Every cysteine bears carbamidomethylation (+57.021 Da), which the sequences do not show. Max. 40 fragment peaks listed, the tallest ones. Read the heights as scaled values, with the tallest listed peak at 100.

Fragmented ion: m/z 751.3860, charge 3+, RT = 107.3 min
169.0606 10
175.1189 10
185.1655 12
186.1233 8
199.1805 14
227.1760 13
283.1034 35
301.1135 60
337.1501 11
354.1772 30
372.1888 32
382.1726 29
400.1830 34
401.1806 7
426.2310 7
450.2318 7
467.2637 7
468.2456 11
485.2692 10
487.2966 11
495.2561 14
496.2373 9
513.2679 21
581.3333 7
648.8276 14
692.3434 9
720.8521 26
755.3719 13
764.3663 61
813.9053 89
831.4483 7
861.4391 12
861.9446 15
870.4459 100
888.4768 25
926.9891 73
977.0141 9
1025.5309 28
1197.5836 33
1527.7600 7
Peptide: EGNVIIVSGSVGDHGACILAQR, probability 99%
Chemical formula: C94H158N30O32S
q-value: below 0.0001
Species: Aquifex aeolicus
Neutral mass: 2251.136 Da
Labelled peaks:
b2-H2O	169.06
y1	175.12
int II-CO	199.18
int II	227.18
b3-H2O	283.10
b3	301.11
a4	372.19
b4-H2O	382.17
b4	400.18
a5	485.27
y4	487.30
b5-H2O	495.26
b5-NH3	496.24
b5	513.27
y12²⁺	648.83
y13²⁺	692.34
y14²⁺	720.85
y15-H2O²⁺	755.37
y15²⁺	764.37
y16²⁺	813.91
y7	831.45
y17-H2O²⁺	861.44
y17-NH3²⁺	861.94
y17²⁺	870.45
y8	888.48
y18²⁺	926.99
y9	1025.53
y11	1197.58

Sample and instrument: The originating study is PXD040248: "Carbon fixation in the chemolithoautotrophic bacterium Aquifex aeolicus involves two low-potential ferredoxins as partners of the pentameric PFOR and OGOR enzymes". Biological source: Aquifex aeolicus. Conditions of this sample: strain: VF5; material: cells; medium: SME mineral medium with H2/CO2 and thiosulfate; time: late exponential phase; extract: soluble fraction. The digest was prepared with trypsin. Data were collected with HCD fragmentation on Q Exactive.